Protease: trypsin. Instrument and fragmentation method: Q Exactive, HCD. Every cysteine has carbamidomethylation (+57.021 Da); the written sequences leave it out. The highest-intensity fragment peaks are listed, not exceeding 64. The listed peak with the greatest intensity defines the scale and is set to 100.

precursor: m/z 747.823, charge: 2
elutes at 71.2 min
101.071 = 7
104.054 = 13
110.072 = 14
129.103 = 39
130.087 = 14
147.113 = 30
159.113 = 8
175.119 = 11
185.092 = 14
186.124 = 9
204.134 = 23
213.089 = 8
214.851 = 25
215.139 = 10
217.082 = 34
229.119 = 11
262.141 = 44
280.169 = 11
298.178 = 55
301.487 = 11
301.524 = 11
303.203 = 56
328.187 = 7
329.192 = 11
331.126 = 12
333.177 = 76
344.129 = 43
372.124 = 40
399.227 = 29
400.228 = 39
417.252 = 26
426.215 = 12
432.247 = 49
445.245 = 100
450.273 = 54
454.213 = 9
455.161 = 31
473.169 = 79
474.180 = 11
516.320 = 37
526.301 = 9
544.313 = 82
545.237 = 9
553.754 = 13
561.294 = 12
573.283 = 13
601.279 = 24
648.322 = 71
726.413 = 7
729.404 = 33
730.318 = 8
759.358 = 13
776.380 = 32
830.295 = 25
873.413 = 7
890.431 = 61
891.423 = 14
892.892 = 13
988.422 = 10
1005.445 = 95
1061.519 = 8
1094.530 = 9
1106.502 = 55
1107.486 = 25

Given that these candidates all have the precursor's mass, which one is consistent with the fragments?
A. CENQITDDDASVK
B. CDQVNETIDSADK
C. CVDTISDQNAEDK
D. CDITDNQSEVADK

(D)

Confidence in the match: 99%
Identified fragments:
* 101.071 = imm. Q
* 129.103 = y1-H2O
* 130.087 = y1-NH3
* 147.113 = y1
* 262.141 = y2
* 331.126 = int TDN
* 333.177 = y3
* 432.247 = y4
* 545.237 = y10-NH3 2+
* 553.754 = y10 2+
* 561.294 = y5
* 648.322 = y6
* 759.358 = y7-NH3
* 776.380 = y7
* 830.295 = b7-NH3
* 890.431 = y8
* 988.422 = y9-NH3
* 1005.445 = y9
* 1106.502 = y10